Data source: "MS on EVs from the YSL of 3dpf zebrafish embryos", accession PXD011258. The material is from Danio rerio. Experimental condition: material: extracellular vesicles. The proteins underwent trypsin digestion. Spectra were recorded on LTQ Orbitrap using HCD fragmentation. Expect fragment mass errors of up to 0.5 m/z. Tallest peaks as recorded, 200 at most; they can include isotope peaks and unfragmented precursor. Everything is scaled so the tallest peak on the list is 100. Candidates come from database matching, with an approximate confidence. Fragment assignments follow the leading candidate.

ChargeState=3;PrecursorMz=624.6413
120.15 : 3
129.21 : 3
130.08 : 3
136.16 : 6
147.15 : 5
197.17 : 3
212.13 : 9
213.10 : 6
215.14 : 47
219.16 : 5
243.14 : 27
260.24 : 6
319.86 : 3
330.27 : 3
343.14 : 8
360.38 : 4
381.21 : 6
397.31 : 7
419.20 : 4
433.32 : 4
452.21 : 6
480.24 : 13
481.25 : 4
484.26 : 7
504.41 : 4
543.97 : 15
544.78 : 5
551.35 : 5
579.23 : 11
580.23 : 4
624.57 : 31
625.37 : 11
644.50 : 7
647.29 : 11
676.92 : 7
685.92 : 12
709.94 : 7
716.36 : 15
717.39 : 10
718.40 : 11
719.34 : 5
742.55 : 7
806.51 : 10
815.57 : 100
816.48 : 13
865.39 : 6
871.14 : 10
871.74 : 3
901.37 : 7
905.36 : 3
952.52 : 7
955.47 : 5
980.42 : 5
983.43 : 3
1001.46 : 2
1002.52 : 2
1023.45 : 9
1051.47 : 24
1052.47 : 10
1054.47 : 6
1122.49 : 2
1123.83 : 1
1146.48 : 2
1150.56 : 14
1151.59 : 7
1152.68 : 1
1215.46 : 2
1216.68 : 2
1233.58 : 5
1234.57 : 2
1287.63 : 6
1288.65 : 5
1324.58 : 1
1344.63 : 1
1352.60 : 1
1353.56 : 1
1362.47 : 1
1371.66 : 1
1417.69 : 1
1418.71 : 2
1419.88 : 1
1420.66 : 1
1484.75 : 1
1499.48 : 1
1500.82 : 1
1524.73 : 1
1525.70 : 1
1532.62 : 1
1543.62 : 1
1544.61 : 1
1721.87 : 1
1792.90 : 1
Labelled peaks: y1 +K at 147.15 | y2 +I at 260.24 | y3 +H at 397.31 | y4 +S at 484.26 | y5 +Y at 647.29 | y6 +A at 718.40 | y7 +F at 865.39 | y7^2 at 433.32 | y8 +S(+27.99) at 980.42 | y9 +A at 1051.47 | y10 +V at 1150.56 | y11 +H at 1287.63 | y11^2 at 644.50 | y12 +M at 1418.71 | y12^2 at 709.94 | y13 +N at 1532.62 | y14^2 +P at 815.57 | y14^3 at 543.97 | b2 +IE at 243.14 | b9^2 at 504.41 | y14-H2O^2 at 806.51 | y15-H2O^2 at 871.14 | b12-H2O^2 at 685.92 | a2 at 215.14 | F immonium at 120.15 | Y immonium at 136.16 | y6 isotope at 719.34 | y9 isotope at 1052.47 | y10 isotope at 1151.59 | y11 isotope at 1288.65 | y12 isotope at 1419.88
Likeliest peptide: IEPNMHVAS(+27.99)FAYSHIK
Posterior probability: 85%
Competing matches: n/a
PTMs: formylation on S9
Elemental formula: C85H126N22O24S
Calculated mass: 1870.9036 Da
Error: -0.8 ppm
Share of listed intensity explained: 59%
Bonds covered: 14 of 15
Observed mass: 1870.902 Da
Order not shown by the fragments: I1-E2